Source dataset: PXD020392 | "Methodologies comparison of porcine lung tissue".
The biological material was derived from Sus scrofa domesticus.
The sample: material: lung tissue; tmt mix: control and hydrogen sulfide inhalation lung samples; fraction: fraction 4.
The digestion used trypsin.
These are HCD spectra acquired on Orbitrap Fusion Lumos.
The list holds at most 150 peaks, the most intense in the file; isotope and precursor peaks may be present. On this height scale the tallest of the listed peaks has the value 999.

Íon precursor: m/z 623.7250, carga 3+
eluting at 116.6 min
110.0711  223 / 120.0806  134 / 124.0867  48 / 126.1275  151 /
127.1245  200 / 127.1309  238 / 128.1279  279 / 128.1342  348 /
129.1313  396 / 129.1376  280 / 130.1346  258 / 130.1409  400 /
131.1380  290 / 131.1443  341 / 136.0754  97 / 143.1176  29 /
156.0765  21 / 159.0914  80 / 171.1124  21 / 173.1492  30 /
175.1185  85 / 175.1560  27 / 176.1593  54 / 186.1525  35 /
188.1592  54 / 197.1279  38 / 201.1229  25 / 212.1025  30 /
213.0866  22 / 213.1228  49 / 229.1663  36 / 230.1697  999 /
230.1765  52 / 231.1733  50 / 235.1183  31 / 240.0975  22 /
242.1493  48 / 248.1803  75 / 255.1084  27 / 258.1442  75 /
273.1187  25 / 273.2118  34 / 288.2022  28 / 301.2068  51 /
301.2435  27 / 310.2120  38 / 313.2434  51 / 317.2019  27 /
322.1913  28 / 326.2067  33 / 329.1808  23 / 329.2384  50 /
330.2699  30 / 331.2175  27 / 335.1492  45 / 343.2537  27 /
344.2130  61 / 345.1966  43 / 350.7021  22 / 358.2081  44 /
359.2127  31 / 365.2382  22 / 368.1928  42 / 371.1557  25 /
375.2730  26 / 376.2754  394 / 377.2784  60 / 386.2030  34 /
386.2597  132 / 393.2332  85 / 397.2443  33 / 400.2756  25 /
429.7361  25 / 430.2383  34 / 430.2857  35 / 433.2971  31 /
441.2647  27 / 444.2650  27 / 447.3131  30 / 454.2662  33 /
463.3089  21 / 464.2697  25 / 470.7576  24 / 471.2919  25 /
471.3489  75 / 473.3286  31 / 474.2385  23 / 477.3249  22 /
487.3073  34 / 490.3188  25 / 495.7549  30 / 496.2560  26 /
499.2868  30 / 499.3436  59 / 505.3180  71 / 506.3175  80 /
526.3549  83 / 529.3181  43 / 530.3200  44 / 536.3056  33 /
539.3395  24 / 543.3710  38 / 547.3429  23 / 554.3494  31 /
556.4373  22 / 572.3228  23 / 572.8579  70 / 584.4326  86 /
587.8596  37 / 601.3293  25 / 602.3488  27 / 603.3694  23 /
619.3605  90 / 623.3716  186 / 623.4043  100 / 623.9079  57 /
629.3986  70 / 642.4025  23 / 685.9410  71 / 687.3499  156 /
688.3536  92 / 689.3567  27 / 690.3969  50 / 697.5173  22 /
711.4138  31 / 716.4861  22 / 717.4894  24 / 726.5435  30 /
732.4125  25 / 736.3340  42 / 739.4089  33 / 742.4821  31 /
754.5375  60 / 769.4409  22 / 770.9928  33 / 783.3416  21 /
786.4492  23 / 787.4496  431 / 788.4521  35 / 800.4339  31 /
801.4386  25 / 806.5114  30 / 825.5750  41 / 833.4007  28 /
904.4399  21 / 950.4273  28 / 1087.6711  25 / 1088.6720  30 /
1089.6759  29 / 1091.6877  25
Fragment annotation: 376.2754 [y1 +K[+229.1629]]; 505.3180 [y2 +E]; 619.3605 [y3 +N]; 690.3969 [y4 +A]; 787.4496 [y5 +P]; 572.8579 [y6^2 +K[+229.1629]]; 629.3986 [y7^2 +L]; 685.9410 [y8^2 +L]; 742.4821 [y9^2 +L]; 770.9928 [y10^2 +G]; 806.5114 [y11^2 +A]; 258.1442 [b3 +SGI]; 329.1808 [b4 +A]; 386.2030 [b5 +G]; 499.2868 [b6 +L]; 487.3073 [y2-H2O]; 769.4409 [y5-H2O]; 368.1928 [b5-H2O]; 358.2081 [a5]; 471.2919 [a6]; 242.1493 [internal GIA]; 526.3549 [internal K[+229.1629]PA]; 584.4326 [internal LLK[+229.1629]]; 697.5173 [internal LLLK[+229.1629]]; 230.1697 [cleaved tag]; 126.1275 [reporter ion]; 127.1245 [reporter ion]; 127.1309 [reporter ion]; 128.1279 [reporter ion]; 128.1342 [reporter ion]; 129.1313 [reporter ion]; 129.1376 [reporter ion]; 130.1346 [reporter ion]; 130.1409 [reporter ion]; 131.1380 [reporter ion]; 131.1443 [reporter ion]; 231.1733 [cleaved tag isotope]; 377.2784 [y1 isotope]; 788.4521 [y5 isotope]
Possible identities:
1. SGIAGLLLK[+229.1629]PANEK[+229.1629]	0.99
Intensity explained: 57%
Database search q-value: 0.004
Precursor neutral mass: 1868.153 Da